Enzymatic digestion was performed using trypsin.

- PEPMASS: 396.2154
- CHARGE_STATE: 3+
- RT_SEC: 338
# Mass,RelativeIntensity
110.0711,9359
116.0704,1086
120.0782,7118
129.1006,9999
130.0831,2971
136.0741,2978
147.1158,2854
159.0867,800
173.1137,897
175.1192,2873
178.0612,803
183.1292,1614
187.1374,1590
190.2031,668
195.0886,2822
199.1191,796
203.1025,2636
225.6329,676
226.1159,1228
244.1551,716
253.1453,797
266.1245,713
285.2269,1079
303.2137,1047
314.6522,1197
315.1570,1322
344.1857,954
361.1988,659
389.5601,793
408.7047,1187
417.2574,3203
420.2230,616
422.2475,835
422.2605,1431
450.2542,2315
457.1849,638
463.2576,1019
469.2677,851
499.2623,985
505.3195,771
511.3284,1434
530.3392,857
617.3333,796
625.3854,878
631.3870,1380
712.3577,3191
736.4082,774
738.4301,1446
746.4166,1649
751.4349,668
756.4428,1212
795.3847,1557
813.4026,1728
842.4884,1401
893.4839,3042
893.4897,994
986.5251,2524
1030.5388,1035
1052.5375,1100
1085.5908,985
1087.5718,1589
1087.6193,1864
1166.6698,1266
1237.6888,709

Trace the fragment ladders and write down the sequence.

Precursor m/z 396.2154, charge 3+, neutral mass 1185.624 Da.

The y-ion series, read from the C-terminus, with a start of 19.018 (water plus a proton):
y1 175.1192: +156.1014 = R
y2 303.2137: +128.0945 = K
y3 417.2574: +114.0437 = N
y4 530.3392: +113.0818 = L/I
y5 631.3870: +101.0478 = T
y6 746.4166: +115.0296 = D
y7 893.4839: +147.0673 = F
y8 1030.5388: +137.0549 = H
y9 1087.5718: +57.0330 = G
Whole peptide (MH+) minus the last y ion: 99.06 = V

The match is VGHFDTLNKR (calculated mass 1185.625 Da). The ladders do not distinguish L from I.

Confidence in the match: 0.99
Labelled peaks: a2 = 129.1006, immonium H = 110.0711, y3 = 417.2574, y7 = 893.4839, y1 = 175.1192, y6 = 746.4166, y9 = 1087.5718, y5 = 631.3870, y2 = 303.2137, y8 = 1030.5388, y8³⁺ = 344.1857, y4 = 530.3392, GHFD internal = 457.1849